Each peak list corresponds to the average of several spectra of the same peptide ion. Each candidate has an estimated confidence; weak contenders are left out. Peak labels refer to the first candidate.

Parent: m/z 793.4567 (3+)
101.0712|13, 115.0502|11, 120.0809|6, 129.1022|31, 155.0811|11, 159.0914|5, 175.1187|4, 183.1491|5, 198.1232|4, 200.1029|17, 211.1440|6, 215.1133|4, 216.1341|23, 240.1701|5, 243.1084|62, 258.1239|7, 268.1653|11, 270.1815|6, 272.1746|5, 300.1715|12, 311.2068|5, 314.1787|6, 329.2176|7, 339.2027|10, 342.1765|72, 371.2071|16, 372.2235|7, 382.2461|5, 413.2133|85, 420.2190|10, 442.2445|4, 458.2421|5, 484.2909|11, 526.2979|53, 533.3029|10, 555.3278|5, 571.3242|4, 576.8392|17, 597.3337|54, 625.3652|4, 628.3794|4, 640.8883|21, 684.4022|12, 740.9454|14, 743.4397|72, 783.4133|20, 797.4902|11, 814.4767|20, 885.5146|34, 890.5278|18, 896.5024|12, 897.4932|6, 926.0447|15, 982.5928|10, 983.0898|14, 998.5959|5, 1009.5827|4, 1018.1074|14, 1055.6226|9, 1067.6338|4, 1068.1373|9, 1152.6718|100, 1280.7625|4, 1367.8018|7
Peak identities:
  175.1187 y1 +R
  420.2190 y4 +GTS
  533.3029 y5 +I
  743.4397 y7 +PI
  372.2235 y7++
  814.4767 y8 +A
  885.5146 y9 +A
  998.5959 y10 +I
  1055.6226 y11 +G
  1152.6718 y12 +P
  576.8392 y12++
  1280.7625 y13 +K
  640.8883 y13++
  1367.8018 y14 +S
  684.4022 y14++
  740.9454 y15++ +L
  797.4902 y16++ +L
  200.1029 b2 +AQ
  628.3794 y6-H2O
  268.1653 int(PGI)
  311.2068 int(LSK-H2O)
  329.2176 int(LSK)
  339.2027 int(PGIA)
  458.2421 int(W(no2)LL)
  101.0712 imm Q
  159.0914 imm W
What it could be:
- AQVALAW(no2)LLSKPGIAAPIIGTSR 0.99
PTMs: nitration on W7
Elemental formula: C108H180N30O30
Protein match: 1-deoxyxylulose-5-phosphate synthase YajO (yajO, P77735)
Position in protein: 266-288
Stretches of unproven order: A1-Q2, V3-W7, P17-I18, G20-S22

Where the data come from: The origin of the sample is Escherichia coli. The method of fragmentation was HCD.